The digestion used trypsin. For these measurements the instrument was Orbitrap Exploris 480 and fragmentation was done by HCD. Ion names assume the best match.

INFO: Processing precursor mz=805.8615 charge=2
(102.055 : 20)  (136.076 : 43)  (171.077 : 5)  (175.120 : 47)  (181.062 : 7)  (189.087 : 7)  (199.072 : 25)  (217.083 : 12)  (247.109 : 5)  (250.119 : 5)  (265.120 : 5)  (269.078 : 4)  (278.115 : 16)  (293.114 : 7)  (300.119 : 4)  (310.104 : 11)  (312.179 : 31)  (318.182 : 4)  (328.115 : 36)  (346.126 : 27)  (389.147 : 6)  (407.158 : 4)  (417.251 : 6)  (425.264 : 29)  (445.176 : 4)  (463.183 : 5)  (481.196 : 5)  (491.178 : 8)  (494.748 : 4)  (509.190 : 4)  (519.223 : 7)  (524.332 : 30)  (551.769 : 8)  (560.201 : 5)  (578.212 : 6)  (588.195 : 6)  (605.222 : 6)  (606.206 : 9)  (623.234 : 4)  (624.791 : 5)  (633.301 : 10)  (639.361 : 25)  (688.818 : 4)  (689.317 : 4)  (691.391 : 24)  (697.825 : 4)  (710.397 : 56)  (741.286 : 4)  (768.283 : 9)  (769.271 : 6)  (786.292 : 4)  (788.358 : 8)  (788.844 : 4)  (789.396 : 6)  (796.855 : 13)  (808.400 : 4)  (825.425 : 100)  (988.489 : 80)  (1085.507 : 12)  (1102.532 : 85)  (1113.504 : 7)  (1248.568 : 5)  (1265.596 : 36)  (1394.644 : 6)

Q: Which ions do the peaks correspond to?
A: 102.055 -> a_1, 136.076 -> imm Y, 175.120 -> y_1, 189.087 -> a_2, 199.072 -> b_2-H2O, 217.083 -> b_2, 250.119 -> YN-CO internal, 265.120 -> EY-CO internal, 278.115 -> YN internal, 293.114 -> EY internal, 312.179 -> y_2, 328.115 -> b_3-H2O, 346.126 -> b_3, 389.147 -> EYN-H2O internal, 407.158 -> EYN internal, 425.264 -> y_3, 481.196 -> a_4, 491.178 -> b_4-H2O, 494.748 -> y_8++, 509.190 -> b_4, 524.332 -> y_4, 551.769 -> y_9++, 605.222 -> b_5-H2O, 606.206 -> b_5-NH3, 623.234 -> b_5, 624.791 -> y_10-NH3++, 633.301 -> y_10++, 639.361 -> y_5, 688.818 -> y_11-H2O++, 689.317 -> y_11-NH3++, 697.825 -> y_11++, 710.397 -> y_6, 768.283 -> b_6-H2O, 769.271 -> b_6-NH3, 786.292 -> b_6, 796.855 -> precursor-H2O++, 808.400 -> y_7-NH3, 825.425 -> y_7, 988.489 -> y_8, 1085.507 -> y_9-NH3, 1102.532 -> y_9, 1248.568 -> y_10-NH3, 1265.596 -> y_10, 1394.644 -> y_11

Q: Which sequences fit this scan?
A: ESEYNYDADVIHR
Match confidence: confident, 99%

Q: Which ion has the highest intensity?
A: The m/z 825.425 peak is y_7, meaning the last 7 residues (DADVIHR), charge 1+.